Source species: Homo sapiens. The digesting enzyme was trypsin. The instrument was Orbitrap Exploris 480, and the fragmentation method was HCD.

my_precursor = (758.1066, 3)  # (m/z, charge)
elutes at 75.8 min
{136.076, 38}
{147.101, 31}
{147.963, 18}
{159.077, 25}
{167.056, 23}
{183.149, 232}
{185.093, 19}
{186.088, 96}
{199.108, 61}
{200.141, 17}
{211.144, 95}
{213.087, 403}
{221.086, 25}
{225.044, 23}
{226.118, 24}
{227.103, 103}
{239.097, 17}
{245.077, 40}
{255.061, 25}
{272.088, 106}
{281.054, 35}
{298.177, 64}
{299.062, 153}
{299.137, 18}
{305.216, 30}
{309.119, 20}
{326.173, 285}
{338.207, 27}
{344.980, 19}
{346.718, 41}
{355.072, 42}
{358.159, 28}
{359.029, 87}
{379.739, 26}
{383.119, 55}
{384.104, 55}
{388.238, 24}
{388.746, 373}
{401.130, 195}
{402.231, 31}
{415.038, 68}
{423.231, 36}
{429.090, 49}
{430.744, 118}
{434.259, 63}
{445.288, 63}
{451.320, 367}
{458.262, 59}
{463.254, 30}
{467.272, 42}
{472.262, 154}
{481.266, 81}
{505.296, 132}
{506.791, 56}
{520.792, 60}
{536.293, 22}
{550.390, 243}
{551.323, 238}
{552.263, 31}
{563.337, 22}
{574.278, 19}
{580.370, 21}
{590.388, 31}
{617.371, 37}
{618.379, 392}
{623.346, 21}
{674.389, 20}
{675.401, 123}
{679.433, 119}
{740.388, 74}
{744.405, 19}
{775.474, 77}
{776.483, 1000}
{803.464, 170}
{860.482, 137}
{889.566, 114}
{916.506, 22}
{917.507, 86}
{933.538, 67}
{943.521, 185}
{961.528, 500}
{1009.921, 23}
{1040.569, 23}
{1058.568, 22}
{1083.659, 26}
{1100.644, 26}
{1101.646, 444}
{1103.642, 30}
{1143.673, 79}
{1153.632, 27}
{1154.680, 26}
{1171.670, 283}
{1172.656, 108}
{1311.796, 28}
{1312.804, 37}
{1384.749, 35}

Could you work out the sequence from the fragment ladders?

From precursor m/z 758.1066 and charge 3+, the neutral mass comes to 2271.298 Da.

y series | from C-terminus | start H2O + H+ (19.018):
y1 451.320: +432.302 = K(+304.21)
y2 550.390: +99.070 = V
y3 679.433: +129.043 = E
y4 776.483: +97.050 = P
y5 889.566: +113.083 = L/I
y7 1101.646: +212.080 = a gap that may be D + P (this step gives no order)
y9 1311.796: +210.150 = a gap that may be L/I + P (this step gives no order)
MH+ minus the last y ion: 960.51 = a stretch of undetermined residues

Series: b; read from: N-terminus; start: a proton (1.007):
b1 434.259: +433.252 = E with the terminal +304.21
b2 505.296: +71.037 = A
b3 618.379: +113.083 = L/I
b4 675.401: +57.022 = G
b5 803.464: +128.063 = Q
b6 860.482: +57.018 = G
b7 961.528: +101.046 = T
b8 1058.568: +97.040 = P
b9 1171.670: +113.102 = L/I

These singly charged ions give only part of the sequence: (+304.21)-EALGQGTPL<gap 212.080>LPEVK(+304.21). Leu and Ile weigh the same, so both are written L.

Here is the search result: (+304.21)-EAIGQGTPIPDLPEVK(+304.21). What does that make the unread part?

212.080: PD, 212.080 by calculation
Total: 2271.297 Da calculated, 2271.298 Da from the precursor.

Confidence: 0.99
Assignments: 451.32 [y1], 550.39 [y2], 679.43 [y3], 776.48 [y4], 388.75 [y4^2], 889.57 [y5], 445.29 [y5^2], 1101.65 [y7], 551.32 [y7^2], 1311.80 [y9], 434.26 [b1], 505.30 [b2], 618.38 [b3], 675.40 [b4], 803.46 [b5], 860.48 [b6], 961.53 [b7], 1058.57 [b8], 1171.67 [b9], 379.74 [y4-H2O^2], 943.52 [b7-H2O], 1040.57 [b8-H2O], 590.39 [a3], 775.47 [a5], 933.54 [a7], 1143.67 [a9], 159.08 [int GT], 183.15 [int PI-CO], 185.09 [int PD-CO], 186.09 [int GQ], 199.11 [int TP], 211.14 [int PI], 213.09 [int PD], 227.10 [int PE], 326.17 [int IPD], 423.23 [int PIPD], 552.26 [int PDLPE], 305.22 [intact tag], 1172.66 [b9 M+1], 1312.80 [y9 M+1]